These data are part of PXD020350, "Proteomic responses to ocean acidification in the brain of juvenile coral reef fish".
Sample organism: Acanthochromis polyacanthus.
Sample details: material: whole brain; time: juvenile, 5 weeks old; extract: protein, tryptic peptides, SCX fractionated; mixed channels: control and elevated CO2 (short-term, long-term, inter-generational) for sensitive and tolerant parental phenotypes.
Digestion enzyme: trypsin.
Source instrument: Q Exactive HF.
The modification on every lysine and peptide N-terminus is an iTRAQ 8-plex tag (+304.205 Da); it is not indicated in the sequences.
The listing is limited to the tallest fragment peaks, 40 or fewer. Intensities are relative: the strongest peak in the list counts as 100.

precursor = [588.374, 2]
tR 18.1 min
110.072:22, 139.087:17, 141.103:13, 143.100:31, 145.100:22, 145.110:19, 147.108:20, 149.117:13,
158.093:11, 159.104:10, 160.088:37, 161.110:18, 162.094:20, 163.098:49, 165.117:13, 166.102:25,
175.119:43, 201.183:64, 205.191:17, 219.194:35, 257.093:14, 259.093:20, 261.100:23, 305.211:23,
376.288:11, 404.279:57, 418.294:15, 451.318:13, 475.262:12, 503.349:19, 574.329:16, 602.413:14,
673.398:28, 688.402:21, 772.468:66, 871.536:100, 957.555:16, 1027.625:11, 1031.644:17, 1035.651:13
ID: VVVVTAGAR (almost certain)
Modified residues: only the fixed ones
Formula: C45[13C]7H94N15[15N]O14
Share of listed intensity explained: 30%
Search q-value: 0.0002
From protein: L-lactate dehydrogenase (A0A3Q1FSK0)
Observed mass: 1174.733 Da
What each peak is:
y1-NH3: 158.093
y1: 175.119
cleaved tag: 305.211
a1: 376.288
b1: 404.279
y5: 475.262
b2: 503.349
y6: 574.329
b3: 602.413
y7: 673.398
y8: 772.468